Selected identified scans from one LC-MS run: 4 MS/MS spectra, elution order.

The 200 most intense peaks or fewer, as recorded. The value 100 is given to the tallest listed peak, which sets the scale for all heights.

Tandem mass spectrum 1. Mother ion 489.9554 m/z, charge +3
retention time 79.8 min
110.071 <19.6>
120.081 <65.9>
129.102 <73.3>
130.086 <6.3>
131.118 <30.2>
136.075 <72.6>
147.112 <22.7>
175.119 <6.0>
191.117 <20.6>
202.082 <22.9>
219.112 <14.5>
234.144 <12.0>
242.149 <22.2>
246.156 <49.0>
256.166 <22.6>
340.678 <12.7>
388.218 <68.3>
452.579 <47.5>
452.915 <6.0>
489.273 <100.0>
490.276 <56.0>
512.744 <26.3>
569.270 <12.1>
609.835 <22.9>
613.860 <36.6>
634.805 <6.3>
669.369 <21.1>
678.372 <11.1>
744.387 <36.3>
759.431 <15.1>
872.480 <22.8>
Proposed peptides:
  IQAAIVKGDIAPGSK (fairly confident)
Intensity explained: 36%; Measured neutral mass: 1466.844 Da
Fragment annotation: y1-H2O at 129.102 | y4 at 388.218 | y13^2+ at 613.860 | y8 at 744.387 | y9 at 872.480 | y1 at 147.112 | int AAI at 256.166 | b2 at 242.149 | y14-NH3^2+ at 669.369 | y2 at 234.144 | y1-NH3 at 130.086

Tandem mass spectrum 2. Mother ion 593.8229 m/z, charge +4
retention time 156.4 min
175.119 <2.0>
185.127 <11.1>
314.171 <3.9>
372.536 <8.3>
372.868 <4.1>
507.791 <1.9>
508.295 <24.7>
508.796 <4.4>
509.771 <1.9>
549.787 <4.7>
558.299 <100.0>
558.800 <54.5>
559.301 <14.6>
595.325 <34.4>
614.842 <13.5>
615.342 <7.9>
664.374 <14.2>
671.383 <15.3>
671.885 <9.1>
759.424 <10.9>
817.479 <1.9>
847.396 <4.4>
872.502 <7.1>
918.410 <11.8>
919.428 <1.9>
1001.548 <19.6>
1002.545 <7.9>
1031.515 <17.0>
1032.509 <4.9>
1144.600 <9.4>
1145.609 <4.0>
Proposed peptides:
  VRPESYDALLIPGGRAPEYLR (fairly confident)
Intensity explained: 63%; Measured neutral mass: 2371.262 Da
Fragment annotation: y10^2+ at 558.299 | y10^2+ iso1 at 558.800 | b9 at 1031.515 | y12^2+ at 671.383 | y10^2+ iso2 at 559.301 | y11^2+ at 614.842 | b10 at 1144.600 | y12^2+ iso1 at 671.885 | y10^3+ at 372.536 | y11^2+ iso1 at 615.342 | y10-NH3^2+ at 549.787 | b7 at 847.396 | y10^3+ iso1 at 372.868 | b10 iso1 at 1145.609 | y1 at 175.119 | y9^2+ at 509.771
Further peaks fit a co-eluting peptide: AIEIDADVVLK, 2+, precursor 593.34. Ions: b2 at 185.127 | b3 at 314.171 | y7 at 759.424 | y8 at 872.502 | y9 at 1001.548

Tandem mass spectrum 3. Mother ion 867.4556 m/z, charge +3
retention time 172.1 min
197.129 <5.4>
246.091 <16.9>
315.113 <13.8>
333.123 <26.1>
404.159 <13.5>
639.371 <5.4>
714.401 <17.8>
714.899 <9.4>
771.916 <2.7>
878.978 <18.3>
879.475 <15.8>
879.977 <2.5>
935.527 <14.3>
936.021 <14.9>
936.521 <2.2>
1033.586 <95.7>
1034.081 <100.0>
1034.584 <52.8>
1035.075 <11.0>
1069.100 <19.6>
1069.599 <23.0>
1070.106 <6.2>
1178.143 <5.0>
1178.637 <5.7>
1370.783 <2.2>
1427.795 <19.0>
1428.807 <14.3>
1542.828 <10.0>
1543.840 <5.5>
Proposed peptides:
  MNSMAPVITIDGPSGSGKGTVAGLIAR (fairly confident)
Intensity explained: 98%; Measured neutral mass: 2599.345 Da
Fragment annotation: y22^2+ iso1 at 1034.081 | y22^2+ at 1033.586 | y22^2+ iso2 at 1034.584 | b3 at 333.123 | y23^2+ iso1 at 1069.599 | y23^2+ at 1069.100 | y16 at 1427.795 | y19^2+ at 878.978 | y16^2+ at 714.401 | b2 at 246.091 | y19^2+ iso1 at 879.475 | y20^2+ iso1 at 936.021 | y20^2+ at 935.527 | y16 iso1 at 1428.807 | b3-H2O at 315.113 | int NSMA at 404.159 | y17 at 1542.828 | y16^2+ iso1 at 714.899 | y23^2+ iso2 at 1070.106 | y25^2+ iso1 at 1178.637 | y17 iso1 at 1543.840 | int PVITID at 639.371 | int PV at 197.129 | y25^2+ at 1178.143 | y17^2+ at 771.916 | y19^2+ iso2 at 879.977 | y20^2+ iso2 at 936.521 | y15 at 1370.783

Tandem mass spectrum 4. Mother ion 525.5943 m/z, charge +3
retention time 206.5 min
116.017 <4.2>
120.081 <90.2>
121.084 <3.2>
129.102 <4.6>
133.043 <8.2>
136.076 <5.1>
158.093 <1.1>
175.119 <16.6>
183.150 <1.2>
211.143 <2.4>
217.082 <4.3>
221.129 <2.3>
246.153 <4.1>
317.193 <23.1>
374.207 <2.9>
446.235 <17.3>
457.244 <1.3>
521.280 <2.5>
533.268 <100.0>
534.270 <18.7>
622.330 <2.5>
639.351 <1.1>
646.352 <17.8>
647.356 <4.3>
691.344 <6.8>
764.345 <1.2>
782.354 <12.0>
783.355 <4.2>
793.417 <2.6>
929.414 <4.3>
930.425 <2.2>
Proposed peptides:
  FPLYTC(cam)FLSEAAR (confident)
Intensity explained: 94%; Measured neutral mass: 1573.761 Da
Fragment annotation: y5 at 533.268 | F immonium at 120.081 | y3 at 317.193 | y5 iso1 at 534.270 | y6 at 646.352 | y4 at 446.235 | y1 at 175.119 | b6 at 782.354 | C(cam) immonium at 133.043 | Y immonium at 136.076 | b7 at 929.414 | y6 iso1 at 647.356 | int SE at 217.082 | b6 iso1 at 783.355 | y2 at 246.153 | F immonium iso1 at 121.084 | int PLY at 374.207 | y7 at 793.417 | b4 at 521.280 | int PL at 211.143 | b7 iso1 at 930.425 | b6-H2O at 764.345 | int PL-CO at 183.150 | y1-NH3 at 158.093

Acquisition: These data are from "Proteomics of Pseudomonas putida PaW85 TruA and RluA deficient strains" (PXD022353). The sample was prepared from Pseudomonas putida KT2440. Proteolysis was carried out with trypsin. Run on LTQ Orbitrap XL.